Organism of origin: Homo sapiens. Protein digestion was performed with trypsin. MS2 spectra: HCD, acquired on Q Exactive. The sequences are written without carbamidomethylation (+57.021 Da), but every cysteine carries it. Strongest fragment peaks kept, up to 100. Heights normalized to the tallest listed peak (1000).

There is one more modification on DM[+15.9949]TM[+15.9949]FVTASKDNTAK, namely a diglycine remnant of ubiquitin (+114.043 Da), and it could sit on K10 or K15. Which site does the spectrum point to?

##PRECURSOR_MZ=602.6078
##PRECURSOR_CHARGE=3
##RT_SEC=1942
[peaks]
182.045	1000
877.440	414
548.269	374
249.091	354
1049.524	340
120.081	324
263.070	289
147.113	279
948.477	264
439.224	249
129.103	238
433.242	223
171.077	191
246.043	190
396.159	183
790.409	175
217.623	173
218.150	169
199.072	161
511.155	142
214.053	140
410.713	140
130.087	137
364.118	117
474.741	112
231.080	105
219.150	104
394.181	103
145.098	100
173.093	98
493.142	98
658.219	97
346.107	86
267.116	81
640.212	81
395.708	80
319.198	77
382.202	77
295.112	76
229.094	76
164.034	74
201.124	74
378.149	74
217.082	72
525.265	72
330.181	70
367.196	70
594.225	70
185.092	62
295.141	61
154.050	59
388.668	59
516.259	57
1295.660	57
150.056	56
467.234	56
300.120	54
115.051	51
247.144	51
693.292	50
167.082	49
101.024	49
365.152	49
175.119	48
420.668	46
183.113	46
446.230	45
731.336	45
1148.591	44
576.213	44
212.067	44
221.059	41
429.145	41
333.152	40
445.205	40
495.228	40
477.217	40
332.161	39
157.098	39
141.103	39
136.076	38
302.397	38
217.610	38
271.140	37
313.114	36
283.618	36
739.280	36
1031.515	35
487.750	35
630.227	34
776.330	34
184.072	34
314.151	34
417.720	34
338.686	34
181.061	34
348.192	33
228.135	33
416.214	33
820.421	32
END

y1 at 147.113, y2 at 218.150 and y5 at 548.269 can be matched with the modification on K10, but not with it on K15. Position of the modification: K10. Written out: DM[+15.9949]TM[+15.9949]FVTASK[+114.0429]DNTAK.

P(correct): 99%
Fragment assignments: {"147.11": "y1", "218.15": "y2", "319.20": "y3", "433.24": "y4", "548.27": "y5", "790.41": "y6", "395.71": "y6²⁺", "877.44": "y7", "439.22": "y7²⁺", "948.48": "y8", "474.74": "y8²⁺", "1049.52": "y9", "525.27": "y9²⁺", "1148.59": "y10", "1295.66": "y11", "263.07": "b2", "364.12": "b3", "511.16": "b4", "658.22": "b5", "129.10": "y1-H2O", "130.09": "y1-NH3", "201.12": "y2-NH3", "416.21": "y4-NH3", "1031.52": "y9-H2O", "516.26": "y9-H2O²⁺", "199.07": "b2-CH4SO", "300.12": "b3-CH4SO", "346.11": "b3-H2O", "493.14": "b4-H2O", "594.23": "b5-CH4SO", "640.21": "b5-H2O", "693.29": "b6-CH4SO", "739.28": "b6-H2O", "630.23": "a5", "145.10": "internal TA-CO", "173.09": "internal TA", "219.15": "internal FV-CO", "231.08": "internal M[+15.9949]T-H2O", "247.14": "internal FV", "249.09": "internal M[+15.9949]T", "267.12": "internal M[+15.9949]F-CO", "295.11": "internal M[+15.9949]F", "330.18": "internal FVT-H2O", "348.19": "internal FVT", "378.15": "internal TM[+15.9949]F-H2O", "394.18": "internal M[+15.9949]FV", "396.16": "internal TM[+15.9949]F", "445.21": "internal SK[+114.0429]D", "495.23": "internal TM[+15.9949]FV", "120.08": "imm F"}